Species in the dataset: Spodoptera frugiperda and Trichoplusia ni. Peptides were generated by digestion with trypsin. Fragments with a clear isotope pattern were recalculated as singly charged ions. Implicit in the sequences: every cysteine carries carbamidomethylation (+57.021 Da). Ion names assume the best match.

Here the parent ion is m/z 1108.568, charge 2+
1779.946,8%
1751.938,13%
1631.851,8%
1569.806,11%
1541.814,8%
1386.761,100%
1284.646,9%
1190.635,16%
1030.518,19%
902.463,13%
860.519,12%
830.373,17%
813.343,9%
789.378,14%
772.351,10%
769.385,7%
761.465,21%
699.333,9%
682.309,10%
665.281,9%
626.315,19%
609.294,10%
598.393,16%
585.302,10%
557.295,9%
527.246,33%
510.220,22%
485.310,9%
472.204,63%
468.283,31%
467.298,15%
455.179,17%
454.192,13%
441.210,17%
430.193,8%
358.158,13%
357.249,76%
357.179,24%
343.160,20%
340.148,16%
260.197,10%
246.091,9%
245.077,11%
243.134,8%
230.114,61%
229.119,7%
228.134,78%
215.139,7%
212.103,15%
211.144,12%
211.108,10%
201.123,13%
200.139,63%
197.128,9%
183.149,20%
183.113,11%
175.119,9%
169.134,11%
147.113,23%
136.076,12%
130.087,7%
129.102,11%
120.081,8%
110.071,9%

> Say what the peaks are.
y1 147.113; y2 260.197; y3 357.249; y4 485.310; y5 598.393; y6 761.465; y7 860.519; y10 1190.635; y12 1386.761; y14 1631.851; b2 228.134; b3 357.179; b4 472.204; b6 699.333; b7 830.373; y1-18 129.102; y1-17 130.087; y4-18 467.298; y4-17 468.283; b2-17 211.108; b3-17 340.148; b4-18 454.192; b4-17 455.179; b6-17 682.309; b7-17 813.343; a2 200.139; internal PV-28 169.134; internal VT-18 183.113; internal PI-28 183.149; internal PV 197.128; internal VT 201.123; internal PI 211.144; internal LE-28 215.139; internal DL 229.119; internal LE 243.134; internal ED 245.077; internal NM 246.091; internal DLN 343.160; internal LED 358.158; internal VTND 430.193; internal PVTND 527.246; internal PVTNDV 626.315; Imm-Y 136.076

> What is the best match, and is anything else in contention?
NLEDLNMPVTNDVYLQPIK 99%

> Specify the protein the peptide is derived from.
SFRICE_008020 (LOC118269726, A0A2H1VTQ6, Spodoptera frugiperda), residues 309 to 327.

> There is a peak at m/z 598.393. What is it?
For m/z 598.393, the assignment is y5: the last 5 residues (LQPIK), charge 1+.

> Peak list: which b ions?
b2, b3, b4, b6 and b7.